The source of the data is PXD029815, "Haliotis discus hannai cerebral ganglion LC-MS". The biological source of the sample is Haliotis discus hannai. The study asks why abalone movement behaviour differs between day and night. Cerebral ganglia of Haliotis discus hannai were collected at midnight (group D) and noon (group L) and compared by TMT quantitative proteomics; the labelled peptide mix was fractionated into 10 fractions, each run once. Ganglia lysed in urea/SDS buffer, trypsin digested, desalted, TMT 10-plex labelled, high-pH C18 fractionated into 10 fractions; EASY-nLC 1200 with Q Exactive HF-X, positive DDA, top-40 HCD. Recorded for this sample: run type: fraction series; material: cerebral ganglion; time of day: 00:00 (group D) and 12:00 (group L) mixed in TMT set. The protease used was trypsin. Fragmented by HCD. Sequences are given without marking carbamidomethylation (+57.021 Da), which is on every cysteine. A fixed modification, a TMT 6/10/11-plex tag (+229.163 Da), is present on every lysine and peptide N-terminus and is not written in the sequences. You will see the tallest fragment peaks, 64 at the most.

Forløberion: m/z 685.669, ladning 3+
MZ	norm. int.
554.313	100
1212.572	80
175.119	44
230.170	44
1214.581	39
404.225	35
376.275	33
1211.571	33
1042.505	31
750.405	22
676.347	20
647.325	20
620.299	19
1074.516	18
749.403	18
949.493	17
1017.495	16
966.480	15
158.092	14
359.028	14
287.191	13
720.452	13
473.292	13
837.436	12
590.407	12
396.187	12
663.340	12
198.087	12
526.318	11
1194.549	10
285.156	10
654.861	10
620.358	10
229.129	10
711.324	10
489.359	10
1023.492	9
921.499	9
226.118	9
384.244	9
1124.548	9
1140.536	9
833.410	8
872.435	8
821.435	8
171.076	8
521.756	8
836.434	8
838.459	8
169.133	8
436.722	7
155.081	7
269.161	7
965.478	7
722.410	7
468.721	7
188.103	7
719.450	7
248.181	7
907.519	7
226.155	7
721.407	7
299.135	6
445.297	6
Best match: GPP[+15.9949]GPP[+15.9949]GQP[+15.9949]GPQGFQGM[+15.9949]R - 35%
Annotated peaks: 158.092 y1-17 | 175.119 y1 | 230.170 cleaved tag | 287.191 b1 | 299.135 int(P[+15.9949]GQ) | 384.244 b2 | 396.187 int(PP[+15.9949]GQ) | 436.722 y8-64^2+ | 468.721 y8^2+ | 526.318 a4 | 554.313 b4 | 647.325 y6-64 | 711.324 y6 | 821.435 b7 | 872.435 y8-64 | 921.499 a8 | 949.493 b8 | 1042.505 y10-64